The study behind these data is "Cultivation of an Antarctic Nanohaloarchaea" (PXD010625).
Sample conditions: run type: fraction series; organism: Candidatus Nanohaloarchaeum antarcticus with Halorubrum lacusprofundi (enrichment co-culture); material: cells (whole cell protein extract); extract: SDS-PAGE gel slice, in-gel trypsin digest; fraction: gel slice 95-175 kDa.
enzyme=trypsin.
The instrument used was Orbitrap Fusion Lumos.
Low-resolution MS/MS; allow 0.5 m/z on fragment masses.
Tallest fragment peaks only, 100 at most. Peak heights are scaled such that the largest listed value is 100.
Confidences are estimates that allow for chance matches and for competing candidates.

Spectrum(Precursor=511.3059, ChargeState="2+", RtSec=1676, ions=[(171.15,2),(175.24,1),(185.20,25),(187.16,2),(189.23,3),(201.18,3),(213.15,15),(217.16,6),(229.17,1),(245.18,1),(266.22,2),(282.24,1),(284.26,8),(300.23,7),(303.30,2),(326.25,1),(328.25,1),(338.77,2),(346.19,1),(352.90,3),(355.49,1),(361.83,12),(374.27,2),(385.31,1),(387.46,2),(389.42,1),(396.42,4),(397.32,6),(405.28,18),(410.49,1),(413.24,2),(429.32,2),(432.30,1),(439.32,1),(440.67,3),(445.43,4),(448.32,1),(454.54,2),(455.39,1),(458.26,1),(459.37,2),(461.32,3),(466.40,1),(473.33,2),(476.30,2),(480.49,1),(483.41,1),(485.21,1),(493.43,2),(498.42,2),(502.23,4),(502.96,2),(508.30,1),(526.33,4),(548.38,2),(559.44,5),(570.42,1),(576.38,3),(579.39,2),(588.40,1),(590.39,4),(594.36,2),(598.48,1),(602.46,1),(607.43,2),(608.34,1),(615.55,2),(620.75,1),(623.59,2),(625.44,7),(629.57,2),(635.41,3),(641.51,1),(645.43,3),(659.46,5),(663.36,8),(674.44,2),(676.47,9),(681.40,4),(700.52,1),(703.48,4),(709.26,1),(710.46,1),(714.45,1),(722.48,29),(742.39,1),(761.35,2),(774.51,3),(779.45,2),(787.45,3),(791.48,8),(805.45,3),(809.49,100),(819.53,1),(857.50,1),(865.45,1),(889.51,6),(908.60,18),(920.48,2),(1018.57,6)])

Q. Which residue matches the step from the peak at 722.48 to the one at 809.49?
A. The gap comes to 87.01. The residue that fits is serine (S), residue mass 87.03.

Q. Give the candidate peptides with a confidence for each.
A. {"IVSPDILHK": 0.99}

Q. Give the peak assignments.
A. a2 (185.20) | b2 (213.15) | y2-H2O (266.22) | y2 (284.26) | b3 (300.23) | y6²⁺ (361.83) | y7²⁺ (405.28) | y4-NH3 (493.43) | y6 (722.48) | y7-H2O (791.48) | y7 (809.49) | y8 (908.60)

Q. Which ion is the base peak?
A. What appears at m/z 809.49 is y7, namely the last 7 residues (SPDILHK), charge 1+.